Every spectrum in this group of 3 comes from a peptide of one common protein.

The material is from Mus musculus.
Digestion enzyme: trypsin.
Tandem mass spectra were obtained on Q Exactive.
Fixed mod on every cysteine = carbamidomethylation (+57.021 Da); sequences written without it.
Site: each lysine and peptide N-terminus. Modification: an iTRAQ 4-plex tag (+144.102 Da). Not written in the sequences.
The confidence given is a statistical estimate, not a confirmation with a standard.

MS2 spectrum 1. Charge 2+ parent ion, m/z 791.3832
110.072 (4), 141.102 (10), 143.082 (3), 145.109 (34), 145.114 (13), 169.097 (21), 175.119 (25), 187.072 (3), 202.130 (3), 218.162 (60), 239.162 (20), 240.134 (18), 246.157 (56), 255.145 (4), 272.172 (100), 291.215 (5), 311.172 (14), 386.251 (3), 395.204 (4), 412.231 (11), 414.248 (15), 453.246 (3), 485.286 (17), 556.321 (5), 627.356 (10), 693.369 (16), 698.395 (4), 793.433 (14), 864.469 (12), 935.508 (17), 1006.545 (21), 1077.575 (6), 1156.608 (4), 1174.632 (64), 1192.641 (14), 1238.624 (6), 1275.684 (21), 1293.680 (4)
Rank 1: TPAAAAAM[+15.9949]NLAS[+79.9663]PR
Estimated probability: 0.99
Annotated peaks: 272.172 y2; 218.162 a1; 246.157 b1; 145.109 tag ion; 175.119 y1; 169.097 int PA; 240.134 int PAA; 485.286 b4; 414.248 b3; 311.172 int PAAA; 412.231 y4-H3PO4; 627.356 b6; 141.102 int PA-CO; 1238.624 y13-H3PO4; 556.321 b5; 255.145 y2-NH3; 698.395 b7; 386.251 a3; 453.246 int PAAAAA; 143.082 int AA

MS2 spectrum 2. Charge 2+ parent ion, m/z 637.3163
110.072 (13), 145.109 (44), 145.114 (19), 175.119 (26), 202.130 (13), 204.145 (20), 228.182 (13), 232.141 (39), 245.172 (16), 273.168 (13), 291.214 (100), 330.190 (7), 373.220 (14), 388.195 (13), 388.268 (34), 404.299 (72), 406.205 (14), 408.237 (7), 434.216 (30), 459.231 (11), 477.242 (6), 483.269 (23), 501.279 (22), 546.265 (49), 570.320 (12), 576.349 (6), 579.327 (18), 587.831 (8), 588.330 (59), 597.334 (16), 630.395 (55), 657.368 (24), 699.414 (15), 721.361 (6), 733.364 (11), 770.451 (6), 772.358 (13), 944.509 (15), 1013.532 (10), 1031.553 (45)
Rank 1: SSSAS[+79.9663]PELK
Estimated probability: 0.99
Annotated peaks: 291.214 y1; 404.299 y2; 588.330 precursor-H3PO4 2+; 630.395 y4; 546.265 b5-H3PO4; 145.109 tag ion; 232.141 b1; 204.145 a1; 944.509 y8-H3PO4; 699.414 y5-H3PO4; 406.205 b3; 772.358 b7-H3PO4; 388.195 b3-H2O; 459.231 b4-H2O; 477.242 b4; 770.451 y6-H3PO4

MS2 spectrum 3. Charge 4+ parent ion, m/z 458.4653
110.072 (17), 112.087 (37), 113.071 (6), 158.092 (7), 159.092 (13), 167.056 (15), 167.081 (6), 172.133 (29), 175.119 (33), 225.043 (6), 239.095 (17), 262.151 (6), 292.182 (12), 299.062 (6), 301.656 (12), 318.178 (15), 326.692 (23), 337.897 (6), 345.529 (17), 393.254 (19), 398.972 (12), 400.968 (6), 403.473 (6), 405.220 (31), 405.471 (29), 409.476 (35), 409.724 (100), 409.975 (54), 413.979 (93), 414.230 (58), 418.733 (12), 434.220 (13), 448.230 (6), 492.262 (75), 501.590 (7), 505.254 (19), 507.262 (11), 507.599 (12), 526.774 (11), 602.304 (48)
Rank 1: GRS[+79.9663]RS[+79.9663]PQRPGWSR
Estimated probability: 0.99
Annotated peaks: 492.262 y8 2+; 602.304 y5; 112.087 imm(R-NH3); 175.119 y1; 505.254 y4; 159.092 imm(W); 301.656 y5 2+; 292.182 b4-H3PO4 2+; 526.774 y9-H3PO4 2+; 158.092 y1-NH3; 448.230 y3; 262.151 y2

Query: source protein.
Serine/arginine repetitive matrix protein 2 (Srrm2, Q8BTI8).